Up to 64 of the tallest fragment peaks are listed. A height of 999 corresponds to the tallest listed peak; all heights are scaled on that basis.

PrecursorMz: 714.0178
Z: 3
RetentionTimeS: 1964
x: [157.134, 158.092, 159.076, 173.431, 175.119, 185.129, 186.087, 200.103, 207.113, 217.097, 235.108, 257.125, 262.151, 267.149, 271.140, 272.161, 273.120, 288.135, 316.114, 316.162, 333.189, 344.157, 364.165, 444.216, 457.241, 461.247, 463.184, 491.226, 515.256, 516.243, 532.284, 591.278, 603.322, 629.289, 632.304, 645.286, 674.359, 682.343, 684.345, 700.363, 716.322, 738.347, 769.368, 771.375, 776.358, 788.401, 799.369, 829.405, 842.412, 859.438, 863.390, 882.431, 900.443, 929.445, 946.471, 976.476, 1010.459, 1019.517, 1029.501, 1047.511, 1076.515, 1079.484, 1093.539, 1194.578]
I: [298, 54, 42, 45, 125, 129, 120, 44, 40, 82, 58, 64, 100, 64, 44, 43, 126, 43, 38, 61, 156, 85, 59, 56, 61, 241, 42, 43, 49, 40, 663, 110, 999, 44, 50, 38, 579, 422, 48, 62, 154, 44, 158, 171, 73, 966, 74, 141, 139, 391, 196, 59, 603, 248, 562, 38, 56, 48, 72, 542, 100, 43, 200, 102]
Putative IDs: {"ALSGQKDEAFFSANAAAQASR": "almost certain"}
Chemical formula: C91H142N28O32; Monoisotopic mass: 2139.0345 Da; Precursor neutral mass: 2139.032 Da; Order not fixed by the main ion series: A1-L2, G4-Q5, K6-D7
Ions assigned:
157.134  a2
158.092  y1-NH3
159.076  int(SA)
175.119  y1
185.129  b2
186.087  int(GQ)
200.103  int(AQ)
207.113  int(FS-CO)
217.097  int(FS-H2O)
235.108  int(FS)
257.125  int(ANA)
262.151  y2
271.140  int(AAQ)
272.161  b3
273.120  int(SGQ)
316.114  int(DEA)
316.162  y3-NH3
333.189  y3
344.157  int(SANA)
444.216  y4-NH3
457.241  b5
461.247  y4
463.184  int(DEAF)
515.256  y5-NH3
532.284  y5
603.322  y6
632.304  b12-H2O^2
674.359  y7
700.363  b7
769.368  b15^2
771.375  y8-NH3
788.401  y8
829.405  b8
842.412  y16^2
859.438  y9
882.431  b9-H2O
900.443  b9
929.445  y10-NH3
946.471  y10
1019.517  a10
1029.501  b10-H2O
1047.511  b10
1076.515  y11-NH3
1093.539  y11
1194.578  b11

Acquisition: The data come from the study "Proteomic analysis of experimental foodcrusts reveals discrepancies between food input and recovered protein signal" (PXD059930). Salmon, beef fat and beetroot were mixed in 20% steps (21 mixtures), cooked repeatedly in ceramic vessels and the charred foodcrust was sampled after the 1st, 5th and 9th cooking and after 52 days of burial. Proteomics tested how well the recovered proteins reflect the food input. This deposit holds a few food reference runs and a foodcrust run. Digest: trypsin. Instrument = Orbitrap Fusion; fragmentation = HCD.